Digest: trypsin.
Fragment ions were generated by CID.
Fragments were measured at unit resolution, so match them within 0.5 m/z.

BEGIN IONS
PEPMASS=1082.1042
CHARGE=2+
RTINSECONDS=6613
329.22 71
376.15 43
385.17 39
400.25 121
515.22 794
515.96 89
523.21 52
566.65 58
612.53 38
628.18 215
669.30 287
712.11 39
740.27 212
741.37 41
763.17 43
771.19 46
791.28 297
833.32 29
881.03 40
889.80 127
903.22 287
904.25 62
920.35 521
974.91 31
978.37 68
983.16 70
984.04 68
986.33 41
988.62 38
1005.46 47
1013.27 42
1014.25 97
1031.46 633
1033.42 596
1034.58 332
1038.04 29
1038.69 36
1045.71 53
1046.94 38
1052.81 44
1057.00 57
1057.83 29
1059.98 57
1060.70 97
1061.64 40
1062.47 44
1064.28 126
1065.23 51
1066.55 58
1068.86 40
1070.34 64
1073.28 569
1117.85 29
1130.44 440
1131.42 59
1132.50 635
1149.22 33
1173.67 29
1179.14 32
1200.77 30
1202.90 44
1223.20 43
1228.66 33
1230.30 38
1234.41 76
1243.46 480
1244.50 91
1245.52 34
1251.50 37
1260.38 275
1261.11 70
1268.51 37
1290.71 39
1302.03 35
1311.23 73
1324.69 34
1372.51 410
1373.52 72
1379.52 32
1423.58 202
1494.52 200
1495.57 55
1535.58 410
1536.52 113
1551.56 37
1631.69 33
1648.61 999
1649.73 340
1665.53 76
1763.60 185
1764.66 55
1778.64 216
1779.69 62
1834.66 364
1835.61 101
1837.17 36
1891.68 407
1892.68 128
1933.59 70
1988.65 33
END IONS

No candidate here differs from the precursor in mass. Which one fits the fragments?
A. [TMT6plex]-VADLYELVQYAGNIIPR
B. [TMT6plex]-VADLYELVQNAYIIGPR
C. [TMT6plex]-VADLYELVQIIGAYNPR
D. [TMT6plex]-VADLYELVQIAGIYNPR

It is A, [TMT6plex]-VADLYELVQYAGNIIPR. Tally of matched b and y ions: 30 for A, 21 for B, 22 for C and 22 for D.

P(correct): 0.99
Ions assigned: 329.22 = b1 | 385.17 = y3 | 400.25 = b2 | 515.22 = b3 | 515.96 = y9^2+ | 628.18 = b4 | 669.30 = y6 | 740.27 = y7 | 741.37 = y7 iso1 | 763.17 = a5 | 791.28 = b5 | 903.22 = y8 | 904.25 = y8 iso1 | 920.35 = b6 | 1005.46 = a7 | 1014.25 = y9-17 | 1031.46 = y9 | 1033.42 = b7 | 1034.58 = b7 iso1 | 1073.28 = parent-18^2+ | 1130.44 = y10 | 1131.42 = y10 iso1 | 1132.50 = b8 | 1243.46 = y11 | 1244.50 = y11 iso1 | 1260.38 = b9 | 1372.51 = y12 | 1373.52 = y12 iso1 | 1423.58 = b10 | 1494.52 = b11 | 1495.57 = b11 iso1 | 1535.58 = y13 | 1536.52 = y13 iso1 | 1551.56 = b12 | 1631.69 = y14-17 | 1648.61 = y14 | 1649.73 = y14 iso1 | 1665.53 = b13 | 1763.60 = y15 | 1764.66 = y15 iso1 | 1778.64 = b14 | 1779.69 = b14 iso1 | 1834.66 = y16 | 1835.61 = y16 iso1 | 1891.68 = b15 | 1892.68 = b15 iso1